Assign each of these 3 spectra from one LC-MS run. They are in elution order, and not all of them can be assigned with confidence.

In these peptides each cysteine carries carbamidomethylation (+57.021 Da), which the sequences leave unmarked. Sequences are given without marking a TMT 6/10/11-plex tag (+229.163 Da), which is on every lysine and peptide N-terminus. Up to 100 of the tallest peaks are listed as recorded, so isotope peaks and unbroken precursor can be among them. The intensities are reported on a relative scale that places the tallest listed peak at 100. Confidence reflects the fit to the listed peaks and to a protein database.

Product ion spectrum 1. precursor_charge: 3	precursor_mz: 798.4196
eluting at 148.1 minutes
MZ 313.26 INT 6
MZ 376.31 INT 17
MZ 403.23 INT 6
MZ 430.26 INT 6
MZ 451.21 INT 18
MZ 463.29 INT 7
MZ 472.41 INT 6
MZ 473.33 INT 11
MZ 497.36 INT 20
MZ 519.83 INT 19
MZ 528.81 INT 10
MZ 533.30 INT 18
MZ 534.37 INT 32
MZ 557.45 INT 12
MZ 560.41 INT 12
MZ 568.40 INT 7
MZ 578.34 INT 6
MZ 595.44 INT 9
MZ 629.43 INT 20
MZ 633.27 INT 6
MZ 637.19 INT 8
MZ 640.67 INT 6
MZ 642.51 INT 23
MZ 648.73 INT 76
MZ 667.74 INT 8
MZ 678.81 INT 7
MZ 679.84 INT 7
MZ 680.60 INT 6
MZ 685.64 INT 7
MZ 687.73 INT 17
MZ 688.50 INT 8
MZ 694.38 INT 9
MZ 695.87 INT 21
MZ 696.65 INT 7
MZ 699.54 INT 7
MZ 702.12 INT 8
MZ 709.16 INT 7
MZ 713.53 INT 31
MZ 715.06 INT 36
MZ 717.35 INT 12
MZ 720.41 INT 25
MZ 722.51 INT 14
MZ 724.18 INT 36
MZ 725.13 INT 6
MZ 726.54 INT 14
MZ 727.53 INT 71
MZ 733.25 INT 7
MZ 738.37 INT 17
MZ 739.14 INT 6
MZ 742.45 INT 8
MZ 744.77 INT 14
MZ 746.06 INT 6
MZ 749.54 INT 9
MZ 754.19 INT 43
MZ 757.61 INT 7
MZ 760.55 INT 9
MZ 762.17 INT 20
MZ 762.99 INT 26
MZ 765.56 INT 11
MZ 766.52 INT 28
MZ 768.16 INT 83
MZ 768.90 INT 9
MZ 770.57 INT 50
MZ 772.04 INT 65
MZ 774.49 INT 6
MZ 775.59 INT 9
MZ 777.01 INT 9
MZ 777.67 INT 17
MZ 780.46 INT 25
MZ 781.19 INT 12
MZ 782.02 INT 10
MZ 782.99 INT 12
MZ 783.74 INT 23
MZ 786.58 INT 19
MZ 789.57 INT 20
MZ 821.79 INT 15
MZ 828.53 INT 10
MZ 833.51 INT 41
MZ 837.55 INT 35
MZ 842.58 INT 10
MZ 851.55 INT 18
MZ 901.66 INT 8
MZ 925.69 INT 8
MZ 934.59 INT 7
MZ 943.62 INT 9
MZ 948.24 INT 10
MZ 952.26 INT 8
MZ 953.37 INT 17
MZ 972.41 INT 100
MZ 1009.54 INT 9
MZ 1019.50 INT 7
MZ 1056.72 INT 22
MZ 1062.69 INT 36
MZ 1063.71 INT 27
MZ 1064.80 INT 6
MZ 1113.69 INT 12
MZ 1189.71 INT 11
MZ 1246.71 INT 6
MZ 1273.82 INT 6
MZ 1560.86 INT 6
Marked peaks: no ion series assigned
Best candidate: unassigned

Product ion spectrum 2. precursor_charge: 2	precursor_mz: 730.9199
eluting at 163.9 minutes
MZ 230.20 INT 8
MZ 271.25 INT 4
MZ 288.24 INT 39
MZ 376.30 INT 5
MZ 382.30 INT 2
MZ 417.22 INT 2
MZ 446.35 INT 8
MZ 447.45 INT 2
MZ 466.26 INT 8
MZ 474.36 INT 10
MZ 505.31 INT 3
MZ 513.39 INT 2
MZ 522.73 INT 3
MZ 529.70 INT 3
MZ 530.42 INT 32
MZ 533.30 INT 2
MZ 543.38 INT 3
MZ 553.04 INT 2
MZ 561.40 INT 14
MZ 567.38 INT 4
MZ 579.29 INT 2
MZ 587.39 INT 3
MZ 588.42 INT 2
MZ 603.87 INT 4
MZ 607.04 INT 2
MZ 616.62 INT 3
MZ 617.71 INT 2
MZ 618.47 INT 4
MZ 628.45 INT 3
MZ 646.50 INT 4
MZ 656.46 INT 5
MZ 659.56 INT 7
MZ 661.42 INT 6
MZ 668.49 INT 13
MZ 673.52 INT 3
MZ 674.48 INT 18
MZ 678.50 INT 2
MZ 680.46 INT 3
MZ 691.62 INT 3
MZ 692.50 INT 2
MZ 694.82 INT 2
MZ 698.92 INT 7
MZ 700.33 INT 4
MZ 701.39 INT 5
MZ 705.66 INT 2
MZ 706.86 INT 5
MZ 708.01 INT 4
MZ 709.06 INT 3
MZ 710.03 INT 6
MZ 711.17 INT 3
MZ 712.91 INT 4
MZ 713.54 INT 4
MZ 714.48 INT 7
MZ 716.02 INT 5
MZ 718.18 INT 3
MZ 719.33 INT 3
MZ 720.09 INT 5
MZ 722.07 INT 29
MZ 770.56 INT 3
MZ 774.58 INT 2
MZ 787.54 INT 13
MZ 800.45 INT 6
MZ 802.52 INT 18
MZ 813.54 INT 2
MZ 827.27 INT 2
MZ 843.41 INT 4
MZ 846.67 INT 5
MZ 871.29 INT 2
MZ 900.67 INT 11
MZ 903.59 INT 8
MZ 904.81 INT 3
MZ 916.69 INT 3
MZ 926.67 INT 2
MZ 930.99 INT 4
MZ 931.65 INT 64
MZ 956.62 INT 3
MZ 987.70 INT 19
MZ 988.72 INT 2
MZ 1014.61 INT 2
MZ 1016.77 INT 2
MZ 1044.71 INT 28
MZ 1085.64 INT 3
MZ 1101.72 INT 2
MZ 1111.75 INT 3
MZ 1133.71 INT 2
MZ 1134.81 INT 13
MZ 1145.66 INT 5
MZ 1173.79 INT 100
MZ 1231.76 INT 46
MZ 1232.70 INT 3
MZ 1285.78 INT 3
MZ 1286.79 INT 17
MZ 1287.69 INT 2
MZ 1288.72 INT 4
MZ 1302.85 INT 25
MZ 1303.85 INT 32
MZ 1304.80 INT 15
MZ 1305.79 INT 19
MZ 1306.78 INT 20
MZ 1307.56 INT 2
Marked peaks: 288.24 is y2, 530.42 is y4, 659.56 is y5, 787.54 is y6, 900.67 is y7, 987.70 is y8, 1134.81 is y9, 474.36 is b2, 561.40 is b3, 674.48 is b4, 802.52 is b5, 931.65 is b6, 1044.71 is b7, 1173.79 is b8, 1286.79 is b9, 271.25 is y2-NH3, 513.39 is y4-NH3, 543.38 is b3-H2O, 656.46 is b4-H2O, 446.35 is a2, 646.50 is a4, 774.58 is a5, 903.59 is a6, 722.07 is parent-H2O++, 988.72 is y8 M+1, 1287.69 is b9 M+1
Best candidate: PFSIQELELR (confident)

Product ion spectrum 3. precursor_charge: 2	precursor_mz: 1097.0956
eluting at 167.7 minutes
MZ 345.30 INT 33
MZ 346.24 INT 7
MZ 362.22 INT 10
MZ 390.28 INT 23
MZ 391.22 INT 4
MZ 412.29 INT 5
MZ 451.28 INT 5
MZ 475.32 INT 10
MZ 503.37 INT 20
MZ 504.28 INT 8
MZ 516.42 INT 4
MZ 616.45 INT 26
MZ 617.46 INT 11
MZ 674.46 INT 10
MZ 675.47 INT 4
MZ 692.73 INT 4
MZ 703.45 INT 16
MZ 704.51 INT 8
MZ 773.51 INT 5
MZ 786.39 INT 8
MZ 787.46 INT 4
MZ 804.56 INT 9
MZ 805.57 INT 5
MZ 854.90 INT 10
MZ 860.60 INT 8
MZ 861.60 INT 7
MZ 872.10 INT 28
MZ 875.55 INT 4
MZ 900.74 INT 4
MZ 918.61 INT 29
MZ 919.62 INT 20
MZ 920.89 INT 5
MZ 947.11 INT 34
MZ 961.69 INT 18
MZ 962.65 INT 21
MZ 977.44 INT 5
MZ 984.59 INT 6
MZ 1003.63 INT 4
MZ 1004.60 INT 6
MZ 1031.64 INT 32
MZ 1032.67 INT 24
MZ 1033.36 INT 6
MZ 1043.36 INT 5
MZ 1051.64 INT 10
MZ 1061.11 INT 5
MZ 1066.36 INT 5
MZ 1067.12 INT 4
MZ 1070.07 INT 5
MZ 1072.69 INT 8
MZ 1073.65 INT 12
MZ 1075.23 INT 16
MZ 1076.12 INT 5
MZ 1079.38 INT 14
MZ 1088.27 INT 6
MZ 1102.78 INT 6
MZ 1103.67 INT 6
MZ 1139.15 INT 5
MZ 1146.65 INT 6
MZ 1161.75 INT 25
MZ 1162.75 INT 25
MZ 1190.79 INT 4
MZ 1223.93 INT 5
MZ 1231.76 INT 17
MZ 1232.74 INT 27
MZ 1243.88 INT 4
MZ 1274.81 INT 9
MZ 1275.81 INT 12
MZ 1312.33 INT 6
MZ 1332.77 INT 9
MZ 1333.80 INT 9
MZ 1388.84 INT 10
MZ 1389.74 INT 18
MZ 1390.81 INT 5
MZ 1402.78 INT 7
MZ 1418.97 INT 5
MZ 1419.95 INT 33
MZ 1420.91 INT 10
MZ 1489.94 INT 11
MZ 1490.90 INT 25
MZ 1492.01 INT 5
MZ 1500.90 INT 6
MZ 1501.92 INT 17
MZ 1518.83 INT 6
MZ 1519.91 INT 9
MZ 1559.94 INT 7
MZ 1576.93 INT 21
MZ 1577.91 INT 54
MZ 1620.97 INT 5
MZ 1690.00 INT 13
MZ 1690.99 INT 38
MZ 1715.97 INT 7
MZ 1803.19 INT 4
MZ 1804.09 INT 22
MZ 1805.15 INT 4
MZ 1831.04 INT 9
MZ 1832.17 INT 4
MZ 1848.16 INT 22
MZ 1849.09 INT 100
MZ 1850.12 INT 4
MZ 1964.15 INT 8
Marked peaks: 345.30 is y3, 674.46 is y6, 773.51 is y7, 860.60 is y8, 961.69 is y9, 1161.75 is y11, 1274.81 is y12, 1388.84 is y13, 1489.94 is y14, 1576.93 is y15, 1690.00 is y16, 1803.19 is y17, 390.28 is b1, 503.37 is b2, 616.45 is b3, 703.45 is b4, 804.56 is b5, 918.61 is b6, 1031.64 is b7, 1102.78 is b8, 1231.76 is b9, 1332.77 is b10, 1419.95 is b11, 1518.83 is b12, 1848.16 is b15, 1072.69 is y10-H2O, 1073.65 is y10-NH3, 1559.94 is y15-NH3, 786.39 is b5-H2O, 1402.78 is b11-NH3, 1500.90 is b12-H2O, 1501.92 is b12-NH3, 1715.97 is b14-NH3, 1831.04 is b15-NH3, 362.22 is a1, 475.32 is a2, 1003.63 is a7, 1490.90 is a12, 391.22 is b1 M+1, 504.28 is b2 M+1, 617.46 is b3 M+1, 704.51 is b4 M+1, 787.46 is b5-H2O M+1, 805.57 is b5 M+1, 919.62 is b6 M+1, 1032.67 is b7 M+1, 1333.80 is b10 M+1, 1420.91 is b11 M+1, 1832.17 is b15-NH3 M+1
Best candidate: CILSTNIAETSVTIDGIR via the M+1 peak (confident)

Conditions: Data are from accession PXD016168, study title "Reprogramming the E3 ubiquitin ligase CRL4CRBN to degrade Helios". The sample was sourced from Homo sapiens. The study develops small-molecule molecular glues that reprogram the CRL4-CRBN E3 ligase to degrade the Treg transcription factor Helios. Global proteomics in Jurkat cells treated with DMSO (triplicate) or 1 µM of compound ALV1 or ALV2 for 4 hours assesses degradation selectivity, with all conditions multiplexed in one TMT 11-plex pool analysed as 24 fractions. Sample details: run type: fraction series; strain: Jurkat; material: cells; health: T-cell acute lymphoblastic leukemia cell line; time: 4 hours; tmt channels: vehicle (DMSO) x3, ALV1 1 µM, ALV2 1 µM; fraction: 17. Proteins were proteolysed with trypsin. Which instrument and fragmentation? Orbitrap Fusion Lumos and CID. Fragments were measured at unit resolution, so match them within 0.5 m/z.